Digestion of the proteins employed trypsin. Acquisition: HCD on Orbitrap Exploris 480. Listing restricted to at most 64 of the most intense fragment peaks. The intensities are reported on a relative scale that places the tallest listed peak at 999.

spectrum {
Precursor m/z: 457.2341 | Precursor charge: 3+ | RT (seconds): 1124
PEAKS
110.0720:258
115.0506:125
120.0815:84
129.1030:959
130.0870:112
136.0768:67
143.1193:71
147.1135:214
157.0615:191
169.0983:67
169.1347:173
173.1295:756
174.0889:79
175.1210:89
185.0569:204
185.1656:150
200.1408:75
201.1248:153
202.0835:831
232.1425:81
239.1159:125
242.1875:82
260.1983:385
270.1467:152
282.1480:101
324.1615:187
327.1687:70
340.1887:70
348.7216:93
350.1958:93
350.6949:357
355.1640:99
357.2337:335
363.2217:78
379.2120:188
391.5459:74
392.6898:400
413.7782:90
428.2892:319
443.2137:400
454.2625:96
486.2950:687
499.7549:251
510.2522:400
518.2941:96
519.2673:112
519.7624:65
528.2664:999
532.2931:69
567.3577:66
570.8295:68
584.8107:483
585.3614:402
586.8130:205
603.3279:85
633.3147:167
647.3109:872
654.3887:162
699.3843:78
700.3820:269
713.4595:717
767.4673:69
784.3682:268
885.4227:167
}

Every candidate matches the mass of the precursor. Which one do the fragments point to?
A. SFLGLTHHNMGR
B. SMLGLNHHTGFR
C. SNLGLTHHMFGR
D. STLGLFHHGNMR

C

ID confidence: very strong, 99%
Marked peaks: 175.1210 y1, 232.1425 y2, 379.2120 y3, 510.2522 y4, 647.3109 y5, 324.1615 y5 2+, 784.3682 y6, 392.6898 y6 2+, 885.4227 y7, 443.2137 y7 2+, 499.7549 y8 2+, 528.2664 y9 2+, 584.8107 y10 2+, 202.0835 b2, 519.2673 y9-H2O 2+, 633.3147 y11-NH3 2+, 185.0569 b2-NH3, 355.1640 b4-NH3, 174.0889 a2, 239.1159 internal TH, 110.0720 imm(H), 120.0815 imm(F)